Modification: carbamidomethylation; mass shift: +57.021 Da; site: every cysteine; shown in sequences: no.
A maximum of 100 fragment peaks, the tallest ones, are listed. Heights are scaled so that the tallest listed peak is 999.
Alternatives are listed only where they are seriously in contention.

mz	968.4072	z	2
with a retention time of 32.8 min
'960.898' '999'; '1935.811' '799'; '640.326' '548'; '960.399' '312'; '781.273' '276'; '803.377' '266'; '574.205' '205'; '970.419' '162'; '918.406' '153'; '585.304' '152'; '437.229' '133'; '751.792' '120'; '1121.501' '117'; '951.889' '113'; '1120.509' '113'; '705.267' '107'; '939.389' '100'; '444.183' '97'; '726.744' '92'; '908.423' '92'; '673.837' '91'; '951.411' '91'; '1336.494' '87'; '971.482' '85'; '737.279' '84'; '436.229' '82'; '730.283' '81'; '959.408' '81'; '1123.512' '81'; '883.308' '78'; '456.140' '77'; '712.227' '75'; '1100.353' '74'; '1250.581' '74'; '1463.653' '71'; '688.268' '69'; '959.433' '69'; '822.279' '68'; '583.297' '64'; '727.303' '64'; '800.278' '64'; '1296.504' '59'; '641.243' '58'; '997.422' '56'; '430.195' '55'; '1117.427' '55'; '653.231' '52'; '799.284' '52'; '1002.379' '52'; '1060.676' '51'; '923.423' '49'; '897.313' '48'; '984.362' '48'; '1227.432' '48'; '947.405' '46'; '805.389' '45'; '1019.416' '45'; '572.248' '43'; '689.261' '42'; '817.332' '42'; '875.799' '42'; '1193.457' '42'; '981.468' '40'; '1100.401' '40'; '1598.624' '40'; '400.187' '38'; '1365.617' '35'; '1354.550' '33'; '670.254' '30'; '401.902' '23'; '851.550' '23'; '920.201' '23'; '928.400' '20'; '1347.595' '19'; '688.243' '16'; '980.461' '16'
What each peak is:
436.229,y3
444.183,internal-NNTN
456.140,b4-NH3
574.205,b5
583.297,y4
640.326,y5
670.254,b6-H2O
688.243,b6
799.284,b7-NH3
803.377,y6
918.406,y7
959.408,parent-H2O++
1120.509,y9
1296.504,b11
1336.494,b12-NH3
1463.653,y12
1935.811,parent
Sequence: DENNTNQTTDYGFNFR (confident)
Modified residues: none
Formula: C81H114N24O32
Monoisotopic mass: 1934.8031 Da
Precursor error: -1.7 ppm
Bonds covered: 9 of 15
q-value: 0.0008
Neutral mass: 1934.800 Da
Order taken from the database: D1-N4, N14-R16

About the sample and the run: This one is from Caulobacter vibrioides NA1000. Conditions of this sample: strain: NA1000; medium: PYE. Proteins were digested with trypsin. The mass spectrometer was timsTOF Pro.